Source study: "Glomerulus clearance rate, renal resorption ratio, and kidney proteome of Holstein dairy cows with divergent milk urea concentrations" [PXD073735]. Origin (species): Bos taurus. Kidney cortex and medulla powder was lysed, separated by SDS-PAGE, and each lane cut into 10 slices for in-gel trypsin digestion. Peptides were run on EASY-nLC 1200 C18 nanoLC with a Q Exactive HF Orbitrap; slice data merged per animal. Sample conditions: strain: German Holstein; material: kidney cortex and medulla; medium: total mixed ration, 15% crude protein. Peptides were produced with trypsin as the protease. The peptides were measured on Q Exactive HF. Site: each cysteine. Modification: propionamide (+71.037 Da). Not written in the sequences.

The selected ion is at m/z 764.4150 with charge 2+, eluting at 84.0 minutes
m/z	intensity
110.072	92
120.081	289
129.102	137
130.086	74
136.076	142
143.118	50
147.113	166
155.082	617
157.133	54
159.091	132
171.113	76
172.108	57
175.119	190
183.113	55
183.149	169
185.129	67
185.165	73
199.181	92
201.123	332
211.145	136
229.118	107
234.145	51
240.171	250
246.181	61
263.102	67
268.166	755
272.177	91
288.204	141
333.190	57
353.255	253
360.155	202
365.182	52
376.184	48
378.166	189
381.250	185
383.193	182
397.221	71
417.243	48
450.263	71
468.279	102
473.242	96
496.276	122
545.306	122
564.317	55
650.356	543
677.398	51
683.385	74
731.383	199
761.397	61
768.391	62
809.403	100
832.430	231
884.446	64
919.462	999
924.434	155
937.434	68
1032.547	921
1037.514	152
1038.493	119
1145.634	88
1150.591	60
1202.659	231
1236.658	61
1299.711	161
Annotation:
175.12: y(1)
288.20: y(2)
417.24: y(3)
545.31: y(4)
731.38: y(5)
832.43: y(6)
919.46: y(7)
1032.55: y(8)
1145.63: y(9)
1202.66: y(10)
1299.71: y(11)
650.36: y(11)²⁺
229.12: b(2)
383.19: b(4)
496.28: b(5)
564.32: y(9)-H2O²⁺
365.18: b(4)-H2O
201.12: a(2)
468.28: a(5)
143.12: internal GI-CO
155.08: internal PG
171.11: internal GI
183.15: internal LP-CO
211.15: internal LP
268.17: internal LPG
381.25: internal LPGI
159.09: immonium W
Peptide call: DLPGIISTWQELR [0.99]
Modifications: none
Molecular formula: C69H110N18O21
Source protein: Serine--tRNA ligase, mitochondrial (SARS2, Q9N0F3)
Protein positions: 85-97
Species: Bos taurus
Measured neutral mass: 1526.815 Da